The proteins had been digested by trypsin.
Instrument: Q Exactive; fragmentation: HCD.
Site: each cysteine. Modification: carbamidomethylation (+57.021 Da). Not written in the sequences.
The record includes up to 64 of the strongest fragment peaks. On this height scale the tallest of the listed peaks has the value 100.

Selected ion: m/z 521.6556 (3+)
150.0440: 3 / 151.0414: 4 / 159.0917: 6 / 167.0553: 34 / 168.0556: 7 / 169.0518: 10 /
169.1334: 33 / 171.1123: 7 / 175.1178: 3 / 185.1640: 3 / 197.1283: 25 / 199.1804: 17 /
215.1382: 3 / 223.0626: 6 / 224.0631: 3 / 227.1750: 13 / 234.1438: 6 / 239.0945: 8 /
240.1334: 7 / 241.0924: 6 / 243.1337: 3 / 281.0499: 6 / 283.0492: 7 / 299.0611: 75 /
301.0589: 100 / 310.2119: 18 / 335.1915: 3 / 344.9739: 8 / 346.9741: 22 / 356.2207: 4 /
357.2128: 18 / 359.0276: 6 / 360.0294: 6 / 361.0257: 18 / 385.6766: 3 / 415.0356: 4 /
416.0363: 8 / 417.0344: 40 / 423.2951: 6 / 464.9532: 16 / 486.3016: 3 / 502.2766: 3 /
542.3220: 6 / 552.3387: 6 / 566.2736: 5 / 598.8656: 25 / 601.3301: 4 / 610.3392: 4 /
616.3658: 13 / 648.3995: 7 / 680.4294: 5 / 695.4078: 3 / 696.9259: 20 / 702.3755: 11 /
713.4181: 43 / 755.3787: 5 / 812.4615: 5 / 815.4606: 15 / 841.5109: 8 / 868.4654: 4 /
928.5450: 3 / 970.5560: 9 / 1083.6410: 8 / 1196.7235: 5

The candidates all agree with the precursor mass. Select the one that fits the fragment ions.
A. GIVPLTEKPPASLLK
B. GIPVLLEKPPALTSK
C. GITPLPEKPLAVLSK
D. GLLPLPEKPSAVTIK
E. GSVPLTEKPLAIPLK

B
Matched b and y ions stand at 6 for A, 14 for B, 3 for C, 2 for D and 1 for E.

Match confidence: confident
Peak annotations: 234.1438 y2, 335.1915 y3, 616.3658 y6, 713.4181 y7, 357.2128 y7 2+, 841.5109 y8, 970.5560 y9, 1083.6410 y10, 542.3220 y10 2+, 1196.7235 y11, 598.8656 y11 2+, 648.3995 y12 2+, 696.9259 y13 2+, 464.9532 y13 3+, 171.1123 b2, 159.0917 y3-H2O 2+, 695.4078 y7-H2O, 310.2119 internal IPV, 356.2207 internal LLE, 423.2951 internal IPVL, 552.3387 internal PVLLE, 680.4294 internal PVLLEK